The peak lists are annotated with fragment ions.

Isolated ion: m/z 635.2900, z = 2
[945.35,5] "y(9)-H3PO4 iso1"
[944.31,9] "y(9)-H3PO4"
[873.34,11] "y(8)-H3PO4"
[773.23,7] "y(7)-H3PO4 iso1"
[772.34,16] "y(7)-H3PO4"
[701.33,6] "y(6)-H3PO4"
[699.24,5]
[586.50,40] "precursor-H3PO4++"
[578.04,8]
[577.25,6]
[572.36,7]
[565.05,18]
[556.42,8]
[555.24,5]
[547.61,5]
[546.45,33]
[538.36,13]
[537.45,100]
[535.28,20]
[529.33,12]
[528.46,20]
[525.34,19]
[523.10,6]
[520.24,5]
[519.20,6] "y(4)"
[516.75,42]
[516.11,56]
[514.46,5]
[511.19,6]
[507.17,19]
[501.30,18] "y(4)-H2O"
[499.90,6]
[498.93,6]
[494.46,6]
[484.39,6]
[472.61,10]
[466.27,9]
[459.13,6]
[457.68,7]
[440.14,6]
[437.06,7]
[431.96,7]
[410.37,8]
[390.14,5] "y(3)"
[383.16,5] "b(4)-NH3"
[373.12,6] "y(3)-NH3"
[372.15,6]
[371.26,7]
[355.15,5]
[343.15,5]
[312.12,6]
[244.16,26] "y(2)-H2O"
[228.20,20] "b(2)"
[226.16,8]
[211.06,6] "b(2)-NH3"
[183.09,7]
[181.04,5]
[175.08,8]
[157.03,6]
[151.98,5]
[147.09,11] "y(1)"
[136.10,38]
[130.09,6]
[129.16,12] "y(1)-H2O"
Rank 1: LNATAS(+79.97)LEQDK
ID confidence: highly likely
Runners-up: LNAT(+79.97)ASLEQDK - less likely
PTMs: phosphorylation on S6 | Theoretical neutral mass: 1268.5650 Da | Precursor error: +0.4 ppm | Intensity explained: 25% | Bond coverage: 4 of 10 | Protein match: Wolframin (Wfs1, P56695) | Position in protein: 27-37 | Taxon: Mus musculus | Measured neutral mass: 1268.565 Da

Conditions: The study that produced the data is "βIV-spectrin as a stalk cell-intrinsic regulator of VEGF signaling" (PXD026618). Origin (species): Mus musculus. Sample conditions: material: endothelial cells; extract: phosphopeptide enrichment, TiO2. Spectrometer: Orbitrap Fusion Lumos. Low-resolution MS/MS; allow 0.5 m/z on fragment masses.